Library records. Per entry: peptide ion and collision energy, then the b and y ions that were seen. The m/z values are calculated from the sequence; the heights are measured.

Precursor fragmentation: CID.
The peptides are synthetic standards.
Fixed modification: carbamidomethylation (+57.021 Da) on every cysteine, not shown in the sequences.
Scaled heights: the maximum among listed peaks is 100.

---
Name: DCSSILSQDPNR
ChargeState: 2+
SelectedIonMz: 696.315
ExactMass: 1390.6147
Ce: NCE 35
data:
  276.065: 7  # b2
  289.162: 1  # y2
  358.670: 1  # y6²⁺
  363.097: 7  # b3
  386.215: 40  # y3
  415.212: 1  # y7²⁺
  450.129: 3  # b4
  501.242: 52  # y4
  515.270: 1  # y9²⁺
  558.786: 3  # y10²⁺
  563.213: 17  # b5
  629.300: 23  # y5
  638.801: 8  # y11²⁺
  676.297: 49  # b6
  716.332: 100  # y6
  763.329: 11  # b7
  829.416: 88  # y7
  891.388: 27  # b8
  942.500: 17  # y8
  1006.415: 26  # b9
  1029.532: 16  # y9
  1103.467: 1  # b10
  1116.564: 15  # y10
  1217.510: 5  # b11

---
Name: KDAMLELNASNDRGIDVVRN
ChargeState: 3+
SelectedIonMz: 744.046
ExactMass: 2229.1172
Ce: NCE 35
data:
  244.129: 3  # b2
  244.153: 3  # y4²⁺
  280.149: 1  # b5²⁺
  289.162: 1  # y2
  315.166: 2  # b3
  358.208: 1  # y6²⁺
  388.230: 1  # y3
  401.212: 1  # b7²⁺
  446.207: 3  # b4
  458.234: 1  # b8²⁺
  464.770: 12  # y8²⁺
  487.299: 21  # y4
  522.283: 2  # y9²⁺
  537.268: 1  # b10²⁺
  559.291: 7  # b5
  579.305: 4  # y10²⁺
  594.290: 2  # b11²⁺
  602.326: 5  # y5
  622.821: 10  # y11²⁺
  651.803: 3  # b12²⁺
  658.339: 12  # y12²⁺
  688.333: 7  # b6
  715.361: 28  # y13²⁺
  715.410: 28  # y6
  729.854: 8  # b13²⁺
  758.365: 2  # b14²⁺
  771.903: 30  # y14²⁺
  772.431: 30  # y7
  801.417: 7  # b7
  814.907: 2  # b15²⁺
  836.424: 47  # y15²⁺
  872.420: 34  # b16²⁺
  892.966: 45  # y16²⁺
  915.460: 3  # b8
  928.532: 8  # y8
  958.486: 24  # y17²⁺
  971.489: 5  # b18²⁺
  986.498: 8  # b9
  994.005: 35  # y18²⁺
  1043.559: 42  # y9
  1049.539: 9  # b19²⁺
  1051.518: 100  # y19²⁺
  1073.530: 2  # b10
  1157.602: 1  # y10
  1187.573: 1  # b11
  1244.634: 1  # y11
  1302.599: 4  # b12
  1315.671: 1  # y12
  1429.714: 1  # y13
  1515.722: 1  # b14
  1628.806: 1  # b15

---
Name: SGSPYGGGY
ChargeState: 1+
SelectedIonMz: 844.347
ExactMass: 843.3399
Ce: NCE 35
data:
  239.103: 1  # y2
  296.124: 1  # y3
  329.146: 1  # b4
  353.146: 2  # y4
  492.209: 8  # b5
  516.209: 2  # y5
  549.230: 6  # b6
  606.252: 6  # b7
  613.262: 100  # y6
  663.273: 11  # b8
  700.294: 17  # y7
  757.315: 1  # y8

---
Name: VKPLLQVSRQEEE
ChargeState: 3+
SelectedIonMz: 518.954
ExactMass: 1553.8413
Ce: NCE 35
data:
  148.060: 3  # y1
  228.171: 8  # b2
  276.199: 2  # b5²⁺
  277.103: 6  # y2
  325.223: 1  # b3
  340.229: 19  # b6²⁺
  345.656: 1  # y5²⁺
  389.172: 4  # y6²⁺
  389.763: 17  # b7²⁺
  406.146: 3  # y3
  433.279: 5  # b8²⁺
  438.707: 13  # y7²⁺
  502.736: 8  # y8²⁺
  511.329: 8  # b9²⁺
  534.204: 4  # y4
  551.392: 9  # b5
  559.278: 4  # y9²⁺
  575.359: 11  # b10²⁺
  615.820: 1  # y10²⁺
  639.880: 51  # b11²⁺
  664.346: 28  # y11²⁺
  679.450: 10  # b6
  690.305: 9  # y5
  704.401: 100  # b12²⁺
  728.394: 5  # y12²⁺
  777.337: 27  # y6
  778.519: 15  # b7
  865.551: 1  # b8
  876.406: 15  # y7
  1004.464: 1  # y8
  1021.652: 1  # b9
  1117.548: 1  # y9
  1149.710: 1  # b10

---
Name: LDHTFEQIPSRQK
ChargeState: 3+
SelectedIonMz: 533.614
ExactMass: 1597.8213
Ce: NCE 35
data:
  216.140: 1  # y3²⁺
  229.118: 2  # b2
  275.171: 1  # y2
  308.182: 39  # y5²⁺
  364.724: 3  # y6²⁺
  366.177: 6  # b3
  372.172: 2  # b6²⁺
  428.754: 8  # y7²⁺
  431.272: 1  # y3
  436.201: 16  # b7²⁺
  467.225: 4  # b4
  492.743: 12  # b8²⁺
  493.275: 12  # y8²⁺
  518.305: 7  # y4
  566.809: 11  # y9²⁺
  584.785: 4  # b10²⁺
  614.293: 5  # b5
  615.357: 100  # y5
  617.333: 29  # y10²⁺
  662.836: 2  # b11²⁺
  685.862: 26  # y11²⁺
  726.865: 4  # b12²⁺
  728.441: 3  # y6
  743.336: 13  # b6
  743.376: 13  # y12²⁺
  856.500: 1  # y7
  871.394: 27  # b7
  984.479: 11  # b8
  985.543: 5  # y8
  1132.611: 1  # y9
  1324.664: 1  # b11

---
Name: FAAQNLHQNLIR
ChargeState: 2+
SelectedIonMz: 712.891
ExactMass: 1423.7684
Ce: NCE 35
data:
  219.113: 4  # b2
  288.203: 8  # y2
  290.150: 4  # b3
  390.727: 3  # y6²⁺
  401.287: 8  # y3
  418.208: 5  # b4
  447.269: 2  # y7²⁺
  504.291: 8  # y8²⁺
  515.330: 35  # y4
  532.251: 4  # b5
  568.320: 13  # y9²⁺
  569.294: 4  # b10²⁺
  603.839: 80  # y10²⁺
  639.357: 15  # y11²⁺
  643.389: 53  # y5
  645.336: 19  # b6
  780.448: 100  # y6
  782.394: 29  # b7
  893.532: 33  # y7
  910.453: 14  # b8
  1007.574: 41  # y8
  1024.496: 6  # b9
  1135.633: 8  # y9
  1137.580: 11  # b10
  1206.670: 6  # y10
  1250.664: 17  # b11
  1277.707: 1  # y11

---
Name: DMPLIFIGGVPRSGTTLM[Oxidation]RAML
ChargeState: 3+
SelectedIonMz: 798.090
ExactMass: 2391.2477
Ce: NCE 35
data:
  247.075: 2  # b2
  263.142: 2  # y2
  319.162: 1  # y5²⁺
  334.180: 1  # y3
  344.127: 2  # b3
  375.704: 1  # y6²⁺
  426.228: 2  # y7²⁺
  457.212: 7  # b4
  490.281: 2  # y4
  505.262: 1  # y9²⁺
  548.778: 2  # y10²⁺
  570.296: 16  # b5
  626.829: 5  # y11²⁺
  637.316: 5  # y5
  648.860: 8  # b12²⁺
  675.355: 71  # y12²⁺
  717.364: 22  # b6
  724.889: 20  # y13²⁺
  750.400: 6  # y6
  753.400: 61  # y14²⁺
  771.411: 8  # b15²⁺
  781.911: 73  # y15²⁺
  830.448: 17  # b7
  838.453: 21  # y16²⁺
  851.448: 4  # y7
  878.477: 4  # b17²⁺
  887.470: 16  # b8
  911.987: 100  # y17²⁺
  944.491: 7  # b9
  951.994: 5  # b18²⁺
  952.495: 5  # y8
  968.529: 32  # y18²⁺
  1009.517: 6  # y9
  1025.071: 11  # y19²⁺
  1030.045: 3  # b19²⁺
  1043.559: 18  # b10
  1065.564: 27  # b20²⁺
  1073.597: 69  # y20²⁺
  1096.549: 2  # y10
  1131.084: 24  # b21²⁺
  1140.612: 3  # b11
  1252.650: 2  # y11
  1296.713: 1  # b12
  1349.703: 1  # y12
  1383.745: 1  # b13
  1440.767: 1  # b14
  1448.771: 1  # y13
  1541.814: 1  # b15
  1562.814: 1  # y15
  1642.862: 1  # b16

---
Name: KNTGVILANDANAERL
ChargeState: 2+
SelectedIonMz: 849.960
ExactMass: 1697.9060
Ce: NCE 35
data:
  243.145: 2  # b2
  288.203: 7  # y2
  344.193: 3  # b3
  399.248: 2  # b8²⁺
  401.214: 1  # b4
  417.246: 3  # y3
  456.269: 1  # b9²⁺
  487.239: 1  # y9²⁺
  488.283: 10  # y4
  500.283: 11  # b5
  549.301: 2  # b11²⁺
  600.323: 2  # y11²⁺
  602.326: 12  # y5
  606.323: 1  # b12²⁺
  613.367: 18  # b6
  649.857: 1  # y12²⁺
  673.363: 71  # y6
  678.367: 1  # y13²⁺
  706.362: 1  # b14²⁺
  726.451: 28  # b7
  784.413: 36  # b15²⁺
  785.913: 9  # y15²⁺
  788.390: 17  # y7
  797.488: 20  # b8
  902.433: 54  # y8
  911.531: 5  # b9
  973.470: 100  # y9
  1026.558: 40  # b10
  1086.554: 94  # y10
  1097.595: 5  # b11
  1199.638: 82  # y11
  1211.638: 5  # b12
  1282.675: 2  # b13
  1298.706: 8  # y12
  1355.728: 16  # y13
  1411.718: 7  # b14
  1456.775: 22  # y14
  1570.818: 13  # y15

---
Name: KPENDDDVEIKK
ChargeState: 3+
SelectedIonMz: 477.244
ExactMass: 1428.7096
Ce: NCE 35
data:
  147.113: 3  # y1
  178.102: 1  # b3²⁺
  194.650: 2  # y3²⁺
  226.155: 4  # b2
  235.124: 1  # b4²⁺
  259.171: 2  # y4²⁺
  275.208: 5  # y2
  292.637: 1  # b5²⁺
  308.705: 37  # y5²⁺
  350.151: 1  # b6²⁺
  355.198: 2  # b3
  366.219: 25  # y6²⁺
  388.292: 21  # y3
  407.664: 7  # b7²⁺
  423.732: 22  # y7²⁺
  457.199: 3  # b8²⁺
  469.241: 1  # b4
  481.245: 1  # y8²⁺
  517.334: 48  # y4
  521.720: 2  # b9²⁺
  538.267: 2  # y9²⁺
  578.262: 1  # b10²⁺
  584.267: 12  # b5
  602.788: 9  # y10²⁺
  616.403: 12  # y5
  642.309: 11  # b11²⁺
  651.315: 100  # y11²⁺
  699.294: 16  # b6
  731.430: 7  # y6
  814.321: 39  # b7
  846.457: 2  # y7
  913.390: 5  # b8
  961.484: 1  # y8
  1042.432: 3  # b9
  1075.527: 2  # y9
  1155.516: 4  # b10
  1204.569: 1  # y10

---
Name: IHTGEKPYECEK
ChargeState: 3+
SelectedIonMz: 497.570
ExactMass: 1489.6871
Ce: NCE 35
data:
  147.113: 1  # y1
  205.113: 1  # b4²⁺
  251.150: 44  # b2
  269.635: 1  # b5²⁺
  276.155: 1  # y2
  352.198: 5  # b3
  409.219: 1  # b4
  413.176: 30  # y6²⁺
  436.186: 1  # y3
  463.740: 2  # b8²⁺
  477.223: 7  # y7²⁺
  538.262: 3  # b5
  541.745: 1  # y8²⁺
  565.229: 2  # y4
  570.255: 23  # y9²⁺
  608.277: 1  # b10²⁺
  620.779: 100  # y10²⁺
  666.357: 5  # b6
  672.798: 7  # b11²⁺
  689.309: 12  # y11²⁺
  728.292: 2  # y5
  763.410: 1  # b7
  825.345: 13  # y6
  926.473: 1  # b8
  953.440: 1  # y7
  1082.482: 1  # y8
  1139.504: 1  # y9

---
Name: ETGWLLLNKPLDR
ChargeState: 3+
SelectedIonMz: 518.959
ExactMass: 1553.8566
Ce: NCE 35
data:
  175.119: 1  # y1
  202.119: 1  # y3²⁺
  231.098: 1  # b2
  250.645: 4  # y4²⁺
  288.119: 1  # b3
  290.146: 1  # y2
  314.692: 4  # y5²⁺
  371.714: 10  # y6²⁺
  403.230: 2  # y3
  428.256: 75  # y7²⁺
  474.198: 1  # b4
  484.798: 39  # y8²⁺
  500.283: 34  # y4
  528.298: 1  # b9²⁺
  541.340: 100  # y9²⁺
  576.824: 1  # b10²⁺
  587.282: 1  # b5
  628.378: 1  # y5
  633.366: 1  # b11²⁺
  634.380: 4  # y10²⁺
  662.890: 18  # y11²⁺
  690.880: 1  # b12²⁺
  700.366: 4  # b6
  713.414: 1  # y12²⁺
  742.421: 1  # y6
  813.451: 1  # b7
  855.505: 1  # y7
  927.493: 1  # b8
  1380.752: 1  # b12

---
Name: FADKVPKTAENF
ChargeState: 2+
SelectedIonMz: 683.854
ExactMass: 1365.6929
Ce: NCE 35
data:
  219.113: 2  # b2
  280.129: 4  # y2
  334.140: 7  # b3
  355.179: 1  # y6²⁺
  409.172: 1  # y3
  444.253: 3  # b8²⁺
  453.240: 1  # y8²⁺
  462.235: 25  # b4
  480.209: 1  # y4
  517.287: 6  # y9²⁺
  544.293: 8  # b10²⁺
  561.303: 61  # b5
  574.801: 9  # y10²⁺
  581.257: 3  # y5
  601.314: 10  # b11²⁺
  610.320: 12  # y11²⁺
  658.356: 2  # b6
  709.352: 3  # y6
  786.451: 1  # b7
  806.404: 100  # y7
  887.499: 4  # b8
  905.473: 21  # y8
  958.536: 4  # b9
  1033.568: 4  # y9
  1087.578: 7  # b10
  1148.595: 3  # y10
  1201.621: 1  # b11
  1219.632: 1  # y11